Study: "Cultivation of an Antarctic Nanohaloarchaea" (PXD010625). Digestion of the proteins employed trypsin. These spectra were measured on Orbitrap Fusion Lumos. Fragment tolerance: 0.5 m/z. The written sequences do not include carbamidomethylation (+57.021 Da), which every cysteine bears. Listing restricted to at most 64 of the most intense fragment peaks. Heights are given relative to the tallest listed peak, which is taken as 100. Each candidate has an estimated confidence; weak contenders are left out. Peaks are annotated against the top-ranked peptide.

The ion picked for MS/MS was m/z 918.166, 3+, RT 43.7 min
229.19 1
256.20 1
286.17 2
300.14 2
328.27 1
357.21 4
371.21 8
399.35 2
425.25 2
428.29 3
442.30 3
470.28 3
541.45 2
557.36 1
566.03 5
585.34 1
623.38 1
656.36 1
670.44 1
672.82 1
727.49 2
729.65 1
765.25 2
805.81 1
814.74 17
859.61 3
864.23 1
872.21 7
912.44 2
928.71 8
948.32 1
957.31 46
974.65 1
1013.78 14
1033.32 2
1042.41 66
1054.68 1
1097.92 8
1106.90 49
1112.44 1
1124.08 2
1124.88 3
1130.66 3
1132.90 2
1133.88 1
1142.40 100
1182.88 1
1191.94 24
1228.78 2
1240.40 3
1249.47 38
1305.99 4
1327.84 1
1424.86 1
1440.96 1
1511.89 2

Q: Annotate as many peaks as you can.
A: y7 (859.61); y9 +RD (1130.66); y9^2 (566.03); y13^2 (765.25); y14^2 +V (814.74); y15^2 +D (872.21); y16^2 +I (928.71); y17^2 +G (957.31); y18^2 +L (1013.78); y19^2 +G (1042.41); y20^2 +E (1106.90); y21^2 +A (1142.40); y22^2 +V (1191.94); y23^2 +D (1249.47); y24^2 +I (1305.99); b4 (371.21); b5 +V (470.28); y2-17 (286.17); y23-18^2 (1240.40); a5 (442.30)

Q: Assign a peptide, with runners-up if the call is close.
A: AAIDVAEGLGIDVALVDRDIQTTIQR
Est. probability: 0.99

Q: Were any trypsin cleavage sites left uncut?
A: Yes: after R18 (1 in all).

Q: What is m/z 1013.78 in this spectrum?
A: Ion y18^2 is the peak at m/z 1013.78: the last 18 residues (LGIDVALVDRDIQTTIQR), charge 2+.

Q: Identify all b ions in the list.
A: b4 and b5.

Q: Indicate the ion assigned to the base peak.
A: The ion at m/z 1142.40 is y21^2, corresponding to the last 21 residues (AEGLGIDVALVDRDIQTTIQR), charge 2+.